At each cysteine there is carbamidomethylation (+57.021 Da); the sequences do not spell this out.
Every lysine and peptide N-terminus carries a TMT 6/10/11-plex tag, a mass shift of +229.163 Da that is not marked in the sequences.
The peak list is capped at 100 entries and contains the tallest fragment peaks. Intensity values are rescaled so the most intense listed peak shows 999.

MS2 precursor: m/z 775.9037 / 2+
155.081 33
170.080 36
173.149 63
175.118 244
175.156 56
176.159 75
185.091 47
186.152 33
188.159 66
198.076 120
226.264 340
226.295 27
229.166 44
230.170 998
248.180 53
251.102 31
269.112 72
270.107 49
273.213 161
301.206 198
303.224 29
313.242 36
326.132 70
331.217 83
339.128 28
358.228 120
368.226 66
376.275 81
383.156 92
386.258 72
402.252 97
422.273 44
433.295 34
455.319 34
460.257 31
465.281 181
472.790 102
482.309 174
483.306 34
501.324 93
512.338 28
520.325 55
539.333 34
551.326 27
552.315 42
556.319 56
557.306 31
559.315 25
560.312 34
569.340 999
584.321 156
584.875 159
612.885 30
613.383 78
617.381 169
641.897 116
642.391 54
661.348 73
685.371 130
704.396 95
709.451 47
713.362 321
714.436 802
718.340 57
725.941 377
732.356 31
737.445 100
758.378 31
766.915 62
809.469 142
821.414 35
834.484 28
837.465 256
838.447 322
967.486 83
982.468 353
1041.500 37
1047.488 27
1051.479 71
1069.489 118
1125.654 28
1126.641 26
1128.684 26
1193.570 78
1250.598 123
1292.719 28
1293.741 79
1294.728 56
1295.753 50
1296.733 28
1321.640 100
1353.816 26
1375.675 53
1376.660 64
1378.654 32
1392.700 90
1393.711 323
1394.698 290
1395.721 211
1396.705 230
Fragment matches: 175.118 -> y1 +R; 482.309 -> y4 +PPL; 569.340 -> y5 +S; 838.447 -> y8 +PGD; 967.486 -> y9 +E; 1193.570 -> y11 +PE; 1250.598 -> y12 +G; 301.206 -> b1 +A; 358.228 -> b2 +G; 584.321 -> b4 +PE; 713.362 -> b5 +E; 982.468 -> b8 +PGD; 1069.489 -> b9 +S; 368.226 -> y3-17; 465.281 -> y4-17; 551.326 -> y5-18; 552.315 -> y5-17; 821.414 -> y8-17; 1051.479 -> b9-18; 273.213 -> a1; 685.371 -> a5; 1041.500 -> a9; 270.107 -> int PGD; 230.170 -> tag ion
Matches: {"AGPEEPGDSPPLR": "99%"}
Chemical formula: C64[13C]4H108N17[15N]O23; Protein's organism: Homo sapiens; Neutral mass: 1549.793 Da; Order taken from the database: P3-E4, P6-D8, P10-L12

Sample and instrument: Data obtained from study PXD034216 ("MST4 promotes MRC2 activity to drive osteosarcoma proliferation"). Species sampled: Homo sapiens. Recorded for this sample: strain: SaOS-2; material: osteosarcoma cells; tmt mix: MST4 overexpression and empty vector control, three replicates each. The protease used was trypsin. The mass spectrometer used was Orbitrap Fusion, with HCD as the fragmentation method.